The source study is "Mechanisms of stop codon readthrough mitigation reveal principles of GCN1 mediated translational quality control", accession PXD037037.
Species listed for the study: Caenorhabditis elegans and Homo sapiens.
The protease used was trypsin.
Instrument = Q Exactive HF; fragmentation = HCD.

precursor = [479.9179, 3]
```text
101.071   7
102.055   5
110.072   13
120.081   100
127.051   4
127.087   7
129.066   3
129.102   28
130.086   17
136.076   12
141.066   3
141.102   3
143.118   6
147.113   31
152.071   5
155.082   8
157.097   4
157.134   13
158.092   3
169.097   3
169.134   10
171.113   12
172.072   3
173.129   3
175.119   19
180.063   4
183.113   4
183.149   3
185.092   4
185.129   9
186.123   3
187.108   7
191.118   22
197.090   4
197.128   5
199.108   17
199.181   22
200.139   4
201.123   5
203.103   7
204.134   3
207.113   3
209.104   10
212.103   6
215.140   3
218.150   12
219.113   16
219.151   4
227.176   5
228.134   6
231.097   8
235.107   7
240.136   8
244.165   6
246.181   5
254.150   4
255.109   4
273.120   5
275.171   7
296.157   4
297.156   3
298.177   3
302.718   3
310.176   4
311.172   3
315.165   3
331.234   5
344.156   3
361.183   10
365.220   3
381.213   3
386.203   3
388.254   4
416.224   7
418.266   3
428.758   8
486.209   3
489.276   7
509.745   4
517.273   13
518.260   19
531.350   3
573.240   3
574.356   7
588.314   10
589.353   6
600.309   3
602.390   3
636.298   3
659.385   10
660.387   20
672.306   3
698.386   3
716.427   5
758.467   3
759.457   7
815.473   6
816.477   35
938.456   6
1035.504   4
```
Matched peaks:
y1 +K 147.113
y2 +Y 310.176
y3 +A 381.213
y7 938.456
y8 +P 1035.504
y8++ 518.260
b2 +FA 219.113
y1-H2O 129.102
y1-NH3 130.086
y8-NH3++ 509.745
a2 191.118
QK(+58.01)A internal 386.203
immonium Q 101.071
immonium E 102.055
immonium F 120.081
immonium Y 136.076
Shortlist:
  FALAPNEQK(+58.01)AYK	65%